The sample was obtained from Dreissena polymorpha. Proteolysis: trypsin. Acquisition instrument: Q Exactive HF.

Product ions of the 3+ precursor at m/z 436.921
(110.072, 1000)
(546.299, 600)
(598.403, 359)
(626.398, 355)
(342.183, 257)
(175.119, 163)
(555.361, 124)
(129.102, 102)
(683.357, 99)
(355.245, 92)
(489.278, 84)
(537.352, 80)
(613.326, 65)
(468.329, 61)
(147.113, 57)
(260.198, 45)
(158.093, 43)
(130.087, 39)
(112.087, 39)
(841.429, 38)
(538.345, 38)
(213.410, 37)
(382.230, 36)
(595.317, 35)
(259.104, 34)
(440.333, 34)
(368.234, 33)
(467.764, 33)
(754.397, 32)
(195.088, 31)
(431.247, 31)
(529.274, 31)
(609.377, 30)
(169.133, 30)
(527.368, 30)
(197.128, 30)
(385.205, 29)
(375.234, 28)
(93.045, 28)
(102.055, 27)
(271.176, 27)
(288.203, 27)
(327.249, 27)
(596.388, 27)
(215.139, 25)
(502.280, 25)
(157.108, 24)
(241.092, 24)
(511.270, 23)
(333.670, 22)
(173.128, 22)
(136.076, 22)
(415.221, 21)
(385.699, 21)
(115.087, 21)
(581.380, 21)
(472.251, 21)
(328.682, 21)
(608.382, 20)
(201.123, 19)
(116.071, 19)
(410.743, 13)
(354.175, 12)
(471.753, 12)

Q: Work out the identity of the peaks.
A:
imm(H)	110.07
imm(R-NH3)	112.09
y1-H2O	157.11
y1-NH3	158.09
internal-IS-CO	173.13
y1	175.12
internal-HG	195.09
internal-IS	201.12
internal-GNS-H2O	241.09
internal-GNS	259.10
y2-NH3	271.18
y2	288.20
a3	327.25
y6-NH3 2+	333.67
y6 2+	342.18
b3	355.25
y3	375.23
b7 2+	382.23
b8 2+	410.74
precursor-NH3 3+	431.25
a4	440.33
b9 2+	467.76
b4	468.33
y4-NH3	472.25
y4	489.28
b10-H2O 2+	502.28
a5	527.37
y5-NH3	529.27
b5-H2O	537.35
y5	546.30
b5	555.36
a6	598.40
b6-H2O	608.38
b6-NH3	609.38
b6	626.40
y6	683.36
y7	754.40
y8	841.43

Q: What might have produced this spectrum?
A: RVVISAHGNSLR (confidence 99%)

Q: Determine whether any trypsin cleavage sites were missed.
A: missed=1; after R1.

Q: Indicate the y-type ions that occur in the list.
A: y1, y2, y3, y4, y5, y6, y7 and y8.

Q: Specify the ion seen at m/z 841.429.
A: Ion y8 is the peak at m/z 841.429: the last 8 residues (SAHGNSLR), charge 1+.